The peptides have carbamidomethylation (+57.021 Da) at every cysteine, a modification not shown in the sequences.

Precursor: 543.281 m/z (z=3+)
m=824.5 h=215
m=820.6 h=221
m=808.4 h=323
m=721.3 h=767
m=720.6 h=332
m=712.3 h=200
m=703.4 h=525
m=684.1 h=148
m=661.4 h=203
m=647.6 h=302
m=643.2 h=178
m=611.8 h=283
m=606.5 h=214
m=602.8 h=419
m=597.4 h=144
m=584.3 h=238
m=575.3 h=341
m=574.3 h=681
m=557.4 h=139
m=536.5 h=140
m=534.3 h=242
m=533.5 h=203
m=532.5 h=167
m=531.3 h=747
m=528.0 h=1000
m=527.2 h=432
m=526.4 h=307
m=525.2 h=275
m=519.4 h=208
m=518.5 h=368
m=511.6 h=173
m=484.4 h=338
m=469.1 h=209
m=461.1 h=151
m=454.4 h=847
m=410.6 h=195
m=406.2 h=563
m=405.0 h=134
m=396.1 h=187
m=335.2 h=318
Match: GFQQISFVN(deam)SIATSK (almost certain)
Modified residues: deamidation on N9
Monoisotopic mass: 1626.8253 Da
Matched intensity: 57%
Backbone bonds with an ion: 9 of 14
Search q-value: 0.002
Protein match: DNA topoisomerase 2-alpha (Top2a, Q01320)
Residues: 306-320
Taxon: Mus musculus
Fragment matches: 335.2 = y3, 405.0 = b7^2+, 406.2 = y4, 410.6 = y8^2+, 454.4 = b8^2+, 461.1 = b4, 484.4 = y9^2+, 528.0 = y10^2+, 557.4 = b5-17, 574.3 = b5, 575.3 = b5 M+1, 584.3 = y11^2+, 606.5 = y6, 611.8 = b11^2+, 647.6 = b12^2+, 661.4 = b6, 712.3 = y13^2+, 721.3 = y7, 808.4 = b7, 820.6 = y8

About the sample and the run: The specimen is from Mus musculus. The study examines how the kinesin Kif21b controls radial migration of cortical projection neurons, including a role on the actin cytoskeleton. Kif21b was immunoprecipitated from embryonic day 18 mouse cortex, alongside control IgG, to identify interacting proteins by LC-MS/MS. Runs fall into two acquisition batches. Kif21b or control IgG immunoprecipitation from E18 cortex lysate, TCA precipitation, reduction/alkylation, Lys-C/trypsin digestion, C18 desalting; nano-LC C18 90 min gradient, positive DDA top20 CID, injected in triplicate. Sample conditions: material: brain cortex; time: embryonic day 18. Digest: trypsin. The measurements used Orbitrap Exploris 480 as the mass spectrometer and CID for fragmentation. Fragment tolerance: 0.5 m/z.